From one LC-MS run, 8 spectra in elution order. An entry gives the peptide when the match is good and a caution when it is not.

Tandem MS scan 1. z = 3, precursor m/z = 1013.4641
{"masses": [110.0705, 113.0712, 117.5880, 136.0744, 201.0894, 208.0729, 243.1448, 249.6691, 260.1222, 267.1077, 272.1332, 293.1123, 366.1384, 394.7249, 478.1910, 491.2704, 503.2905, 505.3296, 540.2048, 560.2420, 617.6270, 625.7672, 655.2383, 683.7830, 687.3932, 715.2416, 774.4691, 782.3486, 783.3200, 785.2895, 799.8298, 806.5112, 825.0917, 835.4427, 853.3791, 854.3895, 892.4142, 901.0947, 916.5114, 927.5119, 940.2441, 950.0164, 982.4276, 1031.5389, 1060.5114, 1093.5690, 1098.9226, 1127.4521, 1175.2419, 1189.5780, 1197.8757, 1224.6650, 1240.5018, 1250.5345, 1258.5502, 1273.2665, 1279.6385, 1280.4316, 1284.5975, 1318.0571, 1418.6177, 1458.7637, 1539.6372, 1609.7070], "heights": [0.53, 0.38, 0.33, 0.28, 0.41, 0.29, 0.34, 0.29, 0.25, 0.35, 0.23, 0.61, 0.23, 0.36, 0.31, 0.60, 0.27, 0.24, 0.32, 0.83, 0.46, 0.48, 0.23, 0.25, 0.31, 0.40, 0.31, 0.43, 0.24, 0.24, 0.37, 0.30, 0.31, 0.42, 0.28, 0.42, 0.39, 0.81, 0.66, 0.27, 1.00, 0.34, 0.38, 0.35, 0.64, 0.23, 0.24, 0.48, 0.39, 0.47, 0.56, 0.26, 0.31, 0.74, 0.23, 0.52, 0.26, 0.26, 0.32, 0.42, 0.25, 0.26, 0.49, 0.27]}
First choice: [TMTpro]-EIRTQYEAMASSN[Deamidated]MHEAEEWYR isolated at M+2
Est. probability: 0.35
Neutral mass: 3037.370 Da (M+2 peak)
Fragment ions: 110.0705 Imm-H; 136.0744 Imm-Y; 560.2420 y_8 2+; 625.7672 y_9 2+; 782.3486 y_5; 853.3791 y_6; 854.3895 y_6 M+1; 982.4276 y_7; 1224.6650 b_7; 1250.5345 y_9; 1539.6372 y_12

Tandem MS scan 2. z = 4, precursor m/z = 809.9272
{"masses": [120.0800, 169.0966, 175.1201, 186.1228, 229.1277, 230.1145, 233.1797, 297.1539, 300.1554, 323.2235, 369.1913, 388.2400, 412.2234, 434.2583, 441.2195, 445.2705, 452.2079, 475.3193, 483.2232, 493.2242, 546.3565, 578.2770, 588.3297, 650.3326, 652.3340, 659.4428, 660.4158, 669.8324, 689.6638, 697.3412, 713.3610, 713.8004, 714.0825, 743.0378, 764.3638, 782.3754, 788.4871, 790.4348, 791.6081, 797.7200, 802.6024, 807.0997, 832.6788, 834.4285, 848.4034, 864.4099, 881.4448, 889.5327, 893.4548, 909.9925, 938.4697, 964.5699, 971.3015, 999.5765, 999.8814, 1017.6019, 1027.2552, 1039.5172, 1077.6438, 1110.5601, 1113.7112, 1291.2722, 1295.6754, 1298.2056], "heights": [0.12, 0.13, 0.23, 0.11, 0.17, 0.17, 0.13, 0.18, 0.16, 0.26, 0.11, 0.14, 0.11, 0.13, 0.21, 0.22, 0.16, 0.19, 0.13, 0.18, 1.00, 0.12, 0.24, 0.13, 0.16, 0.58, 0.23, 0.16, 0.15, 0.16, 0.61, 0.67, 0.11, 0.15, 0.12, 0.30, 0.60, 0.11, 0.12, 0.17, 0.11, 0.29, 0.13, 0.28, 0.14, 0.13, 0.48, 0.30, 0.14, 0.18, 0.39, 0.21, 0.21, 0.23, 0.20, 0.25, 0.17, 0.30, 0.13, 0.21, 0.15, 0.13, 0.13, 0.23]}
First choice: [TMTpro]-AVAIETQPAQ[Deamidated]GELDAVARATGPAPGPTGER isolated at M+1
Est. probability: 0.85
Modifications: a TMTpro tag on the N-terminus and deamidation on Q10 | Calculated mass: 3234.6805 Da | Species: Homo sapiens | Neutral mass: 3235.680 Da (M+1 peak)
Fragment ions: 175.1201 y_1; 230.1145 internal ATG; 297.1539 internal QPA; 300.1554 internal GEL; 441.2195 y_9 2+; 475.3193 b_2; 546.3565 b_3; 659.4428 b_4; 713.3610 y_7; 788.4871 b_5; 864.4099 y_9-NH3; 881.4448 y_9; 889.5327 b_6; 938.4697 y_10; 999.5765 b_7-H2O; 1017.6019 b_7; 1039.5172 y_11; 1110.5601 y_12

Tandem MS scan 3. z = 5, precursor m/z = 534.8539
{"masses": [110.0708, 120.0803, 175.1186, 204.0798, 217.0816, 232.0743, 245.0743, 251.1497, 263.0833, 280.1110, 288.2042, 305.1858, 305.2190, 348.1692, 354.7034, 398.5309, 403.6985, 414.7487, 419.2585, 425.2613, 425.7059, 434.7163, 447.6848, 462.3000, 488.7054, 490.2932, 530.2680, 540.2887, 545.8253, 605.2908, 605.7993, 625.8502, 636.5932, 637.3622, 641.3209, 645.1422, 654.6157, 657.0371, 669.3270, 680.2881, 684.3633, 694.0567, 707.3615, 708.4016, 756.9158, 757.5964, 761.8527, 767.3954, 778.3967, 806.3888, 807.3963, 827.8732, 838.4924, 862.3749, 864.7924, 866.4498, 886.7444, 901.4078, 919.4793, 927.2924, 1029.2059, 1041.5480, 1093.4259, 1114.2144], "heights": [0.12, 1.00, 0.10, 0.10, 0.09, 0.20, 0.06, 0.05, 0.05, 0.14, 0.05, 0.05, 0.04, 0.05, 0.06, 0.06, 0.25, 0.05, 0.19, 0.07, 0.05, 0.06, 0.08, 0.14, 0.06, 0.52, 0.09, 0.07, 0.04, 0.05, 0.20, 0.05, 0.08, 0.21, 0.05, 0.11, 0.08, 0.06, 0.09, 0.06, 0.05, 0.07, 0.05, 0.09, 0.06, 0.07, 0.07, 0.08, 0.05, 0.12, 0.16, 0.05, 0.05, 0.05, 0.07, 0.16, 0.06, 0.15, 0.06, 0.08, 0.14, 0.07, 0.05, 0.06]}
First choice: [TMTpro]-NAFAC[Carbamidomethyl]FDEEASGFIHEDHLR isolated at M+1
Est. probability: 0.99
Modifications: a TMTpro tag on the N-terminus and carbamidomethylation on C5 | Calculated mass: 2668.2301 Da | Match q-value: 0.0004 | Species: Homo sapiens | Neutral mass: 2669.233 Da (M+1 peak)
Fragment ions: 110.0708 Imm-H; 120.0803 Imm-F; 175.1186 y_1; 204.0798 internal AC[Carbamidomethyl]-CO; 217.0816 internal DE-CO; 232.0743 internal AC[Carbamidomethyl]; 245.0743 internal DE; 251.1497 internal IH; 288.2042 y_2; 403.6985 y_6 2+; 419.2585 b_1; 425.2613 y_3; 462.3000 a_2; 490.2932 b_2; 540.2887 y_4; 605.7993 y_10 2+; 637.3622 b_3; 641.3209 y_11 2+; 654.6157 y_16 3+; 669.3270 y_5; 708.4016 b_4; 761.8527 y_13-NH3 2+; 806.3888 y_6; 807.3963 y_6 M+1; 827.8732 y_14 2+; 901.4078 y_15 2+; 919.4793 y_7

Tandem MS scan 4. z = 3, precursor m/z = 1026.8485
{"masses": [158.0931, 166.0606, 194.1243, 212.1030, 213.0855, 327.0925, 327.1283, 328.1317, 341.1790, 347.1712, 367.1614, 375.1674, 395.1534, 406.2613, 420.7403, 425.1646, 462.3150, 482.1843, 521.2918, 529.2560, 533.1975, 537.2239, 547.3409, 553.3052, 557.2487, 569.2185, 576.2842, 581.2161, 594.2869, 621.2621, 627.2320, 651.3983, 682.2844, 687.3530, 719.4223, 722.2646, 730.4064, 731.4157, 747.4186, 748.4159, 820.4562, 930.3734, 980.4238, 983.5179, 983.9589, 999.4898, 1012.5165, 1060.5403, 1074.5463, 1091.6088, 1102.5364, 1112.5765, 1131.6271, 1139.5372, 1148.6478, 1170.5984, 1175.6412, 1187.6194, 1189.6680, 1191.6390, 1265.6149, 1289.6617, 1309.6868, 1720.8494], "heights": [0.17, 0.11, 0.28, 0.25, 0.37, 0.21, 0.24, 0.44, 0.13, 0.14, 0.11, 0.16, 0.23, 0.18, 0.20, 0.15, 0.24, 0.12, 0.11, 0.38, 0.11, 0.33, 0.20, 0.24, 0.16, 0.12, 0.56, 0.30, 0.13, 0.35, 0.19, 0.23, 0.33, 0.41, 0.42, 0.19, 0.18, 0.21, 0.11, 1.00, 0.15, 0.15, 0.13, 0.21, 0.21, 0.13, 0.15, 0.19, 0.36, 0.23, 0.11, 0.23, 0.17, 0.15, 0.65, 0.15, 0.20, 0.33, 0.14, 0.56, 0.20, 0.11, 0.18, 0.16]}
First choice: [TMTpro]-TDLNPDNLQGGDDLDPN[Deamidated]YVLSSRVR
Est. probability: 0.60
Neutral mass: 3077.524 Da
Fragment ions: 158.0931 y_1-NH3; 327.1283 internal NPD; 406.2613 b_1; 521.2918 b_2; 730.4064 b_4-H2O; 748.4159 b_4; 1074.5463 b_7; 1170.5984 b_8-NH3; 1187.6194 b_8; 1191.6390 y_10; 1289.6617 y_11-NH3

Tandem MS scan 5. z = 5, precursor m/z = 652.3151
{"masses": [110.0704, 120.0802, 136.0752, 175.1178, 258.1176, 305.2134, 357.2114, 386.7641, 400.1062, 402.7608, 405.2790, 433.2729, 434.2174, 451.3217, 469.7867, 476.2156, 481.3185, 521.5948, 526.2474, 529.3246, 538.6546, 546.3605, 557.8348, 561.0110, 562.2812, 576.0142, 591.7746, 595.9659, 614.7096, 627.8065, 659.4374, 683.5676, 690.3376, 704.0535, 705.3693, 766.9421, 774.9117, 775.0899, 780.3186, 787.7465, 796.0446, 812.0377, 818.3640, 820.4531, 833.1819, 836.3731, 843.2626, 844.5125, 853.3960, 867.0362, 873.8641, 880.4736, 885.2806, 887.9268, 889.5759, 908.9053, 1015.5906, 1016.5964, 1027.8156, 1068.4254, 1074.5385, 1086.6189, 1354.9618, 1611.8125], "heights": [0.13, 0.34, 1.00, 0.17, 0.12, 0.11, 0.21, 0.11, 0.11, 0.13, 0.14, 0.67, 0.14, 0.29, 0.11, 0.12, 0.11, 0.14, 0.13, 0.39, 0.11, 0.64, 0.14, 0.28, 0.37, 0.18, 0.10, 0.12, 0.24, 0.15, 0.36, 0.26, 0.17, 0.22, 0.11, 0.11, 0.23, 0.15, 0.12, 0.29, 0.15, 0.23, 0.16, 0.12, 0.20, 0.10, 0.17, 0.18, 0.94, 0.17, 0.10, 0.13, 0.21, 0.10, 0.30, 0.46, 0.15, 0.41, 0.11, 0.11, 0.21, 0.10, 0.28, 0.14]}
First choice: [TMTpro]-QLIIEDPYYGNDSDFETVYQQC[Carbamidomethyl]VR isolated at M+1
Est. probability: 0.90
Modifications: a TMTpro tag on the N-terminus and carbamidomethylation on C22 | Calculated mass: 3255.5355 Da | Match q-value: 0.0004 | Species: Homo sapiens | Neutral mass: 3256.539 Da (M+1 peak)
Fragment ions: 120.0802 Imm-F; 136.0752 Imm-Y; 175.1178 y_1; 305.2134 intact tag; 405.2790 a_1; 433.2729 b_1; 434.2174 y_3; 529.3246 b_2-NH3; 546.3605 b_2; 562.2812 y_4; 591.7746 y_9 2+; 659.4374 b_3; 690.3376 y_5; 836.3731 y_6-NH3; 853.3960 y_6; 1016.5964 b_6

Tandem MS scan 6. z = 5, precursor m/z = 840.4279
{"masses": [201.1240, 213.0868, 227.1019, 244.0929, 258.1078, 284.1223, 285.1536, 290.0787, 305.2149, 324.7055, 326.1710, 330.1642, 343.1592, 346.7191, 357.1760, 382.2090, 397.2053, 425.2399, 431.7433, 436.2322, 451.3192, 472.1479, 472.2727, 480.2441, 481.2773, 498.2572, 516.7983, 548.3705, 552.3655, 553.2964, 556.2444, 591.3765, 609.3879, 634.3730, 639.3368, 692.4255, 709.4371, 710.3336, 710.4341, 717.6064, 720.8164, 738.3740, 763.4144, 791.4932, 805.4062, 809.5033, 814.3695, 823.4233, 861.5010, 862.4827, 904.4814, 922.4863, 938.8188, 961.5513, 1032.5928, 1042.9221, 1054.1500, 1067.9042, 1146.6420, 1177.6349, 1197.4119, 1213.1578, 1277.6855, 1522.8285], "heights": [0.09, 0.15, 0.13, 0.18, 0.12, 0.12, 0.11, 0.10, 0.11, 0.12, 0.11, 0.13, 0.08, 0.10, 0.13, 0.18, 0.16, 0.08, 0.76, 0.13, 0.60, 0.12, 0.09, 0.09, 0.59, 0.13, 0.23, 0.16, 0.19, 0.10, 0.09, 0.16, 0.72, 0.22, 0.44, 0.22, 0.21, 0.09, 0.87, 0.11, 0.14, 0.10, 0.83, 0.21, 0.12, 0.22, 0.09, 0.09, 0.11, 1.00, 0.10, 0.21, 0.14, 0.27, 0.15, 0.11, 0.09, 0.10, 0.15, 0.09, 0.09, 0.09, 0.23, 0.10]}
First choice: [TMTpro]-VTEEVVANMPEGLTPDLVQEAC[Carbamidomethyl]ESELNEVTGTK[TMTpro] isolated at M+1
Est. probability: 0.90
Modifications: a TMTpro tag on the N-terminus, carbamidomethylation on C22 and a TMTpro tag on K33 | Calculated mass: 4196.1002 Da | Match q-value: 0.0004 | Species: Homo sapiens | Neutral mass: 4197.103 Da (M+1 peak)
Fragment ions: 201.1240 internal VT; 213.0868 internal PD; 227.1019 internal PE; 244.0929 internal NE; 258.1078 internal QE; 284.1223 internal PEG; 285.1536 internal VAN; 290.0787 internal C[Carbamidomethyl]E; 305.2149 intact tag; 326.1710 internal PDL; 330.1642 internal SEL; 343.1592 internal NEV; 346.7191 y_4-H2O 2+; 357.1760 internal VQE; 397.2053 internal PEGL; 425.2399 internal PDLV; 451.3192 y_1; 498.2572 internal PEGLT; 552.3655 y_2; 553.2964 internal PDLVQ; 591.3765 y_3-H2O; 609.3879 y_3; 634.3730 b_3; 692.4255 y_4-H2O; 710.4341 y_4; 763.4144 b_4; 791.4932 y_5-H2O; 809.5033 y_5; 862.4827 b_5; 961.5513 b_6; 1032.5928 b_7

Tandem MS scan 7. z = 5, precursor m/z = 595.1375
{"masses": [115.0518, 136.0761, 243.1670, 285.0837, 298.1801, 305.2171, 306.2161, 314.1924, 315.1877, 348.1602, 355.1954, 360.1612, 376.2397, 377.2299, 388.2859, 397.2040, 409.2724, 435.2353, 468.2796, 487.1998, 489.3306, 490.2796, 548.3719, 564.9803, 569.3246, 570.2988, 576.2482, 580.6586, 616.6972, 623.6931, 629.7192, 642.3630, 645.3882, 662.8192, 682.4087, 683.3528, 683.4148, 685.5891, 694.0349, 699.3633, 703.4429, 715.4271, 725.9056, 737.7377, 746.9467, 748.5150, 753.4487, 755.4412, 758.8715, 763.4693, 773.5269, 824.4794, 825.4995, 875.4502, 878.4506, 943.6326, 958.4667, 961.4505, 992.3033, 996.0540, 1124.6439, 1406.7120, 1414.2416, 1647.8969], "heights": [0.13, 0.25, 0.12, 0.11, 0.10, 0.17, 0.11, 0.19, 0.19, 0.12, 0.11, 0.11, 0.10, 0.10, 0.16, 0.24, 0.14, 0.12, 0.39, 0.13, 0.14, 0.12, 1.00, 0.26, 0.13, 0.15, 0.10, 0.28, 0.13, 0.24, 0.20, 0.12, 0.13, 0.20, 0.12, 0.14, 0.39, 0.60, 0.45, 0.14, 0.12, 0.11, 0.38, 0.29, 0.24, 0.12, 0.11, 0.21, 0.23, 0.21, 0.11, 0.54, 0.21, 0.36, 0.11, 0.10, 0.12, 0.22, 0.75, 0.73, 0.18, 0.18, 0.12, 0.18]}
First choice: [TMTpro]-YTIAALLSPYSYSTTAVVTNPK[TMTpro] isolated at M+3
Est. probability: 0.90
Modifications: a TMTpro tag on the N-terminus and a TMTpro tag on K22 | Calculated mass: 2967.6454 Da | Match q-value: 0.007 | Species: Homo sapiens | Neutral mass: 2970.651 Da (M+3 peak)
Fragment ions: 136.0761 Imm-Y; 305.2171 intact tag; 468.2796 b_1; 548.3719 y_2; 569.3246 b_2; 645.3882 y_3-NH3; 682.4087 b_3; 683.4148 b_3 M+1; 753.4487 b_4; 763.4693 y_4; 824.4794 b_5; 1647.8969 b_12

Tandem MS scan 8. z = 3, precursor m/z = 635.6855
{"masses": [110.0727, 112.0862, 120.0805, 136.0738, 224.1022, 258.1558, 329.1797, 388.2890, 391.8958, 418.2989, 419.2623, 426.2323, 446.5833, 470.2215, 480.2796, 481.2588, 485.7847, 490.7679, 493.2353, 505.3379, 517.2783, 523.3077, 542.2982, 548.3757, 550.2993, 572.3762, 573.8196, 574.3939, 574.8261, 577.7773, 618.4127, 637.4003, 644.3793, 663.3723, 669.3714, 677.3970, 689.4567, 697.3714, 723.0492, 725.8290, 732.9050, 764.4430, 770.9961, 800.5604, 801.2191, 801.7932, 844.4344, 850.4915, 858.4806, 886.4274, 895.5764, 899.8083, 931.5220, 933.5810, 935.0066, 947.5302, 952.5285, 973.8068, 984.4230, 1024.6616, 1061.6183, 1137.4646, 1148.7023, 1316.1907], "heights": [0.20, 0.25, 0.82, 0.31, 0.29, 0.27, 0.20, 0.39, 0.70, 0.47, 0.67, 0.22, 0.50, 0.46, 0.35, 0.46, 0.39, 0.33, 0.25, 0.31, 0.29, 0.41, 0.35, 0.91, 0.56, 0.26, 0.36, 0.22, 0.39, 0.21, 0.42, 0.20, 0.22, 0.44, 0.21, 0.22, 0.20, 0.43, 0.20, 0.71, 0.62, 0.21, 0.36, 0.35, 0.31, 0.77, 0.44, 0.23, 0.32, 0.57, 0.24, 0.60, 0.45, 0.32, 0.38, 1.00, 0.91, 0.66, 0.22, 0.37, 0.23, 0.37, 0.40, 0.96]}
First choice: [TMTpro]-NMFFIPSGLAVFTR isolated at M+1
Est. probability: 0.65
Neutral mass: 1904.035 Da (M+1 peak)
Fragment ions: 112.0862 Imm-R-NH3; 120.0805 Imm-F; 258.1558 y_2-H2O; 419.2623 b_1; 550.2993 b_2; 669.3714 a_3; 697.3714 b_3; 844.4344 b_4; 850.4915 y_8; 947.5302 y_9; 952.5285 precursor 2+

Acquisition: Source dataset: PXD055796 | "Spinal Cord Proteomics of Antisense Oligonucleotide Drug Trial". The sample was taken from Homo sapiens. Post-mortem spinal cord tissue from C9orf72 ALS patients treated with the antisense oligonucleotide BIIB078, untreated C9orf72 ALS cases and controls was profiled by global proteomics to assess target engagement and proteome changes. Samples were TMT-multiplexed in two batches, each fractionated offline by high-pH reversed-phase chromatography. Sample details: run type: fraction series; material: spinal cord tissue; extract: high-pH reversed-phase peptide fraction; fraction: 55. Digestion protease: trypsin. Mass spectrometer: Orbitrap Astral. Fragmentation method: HCD.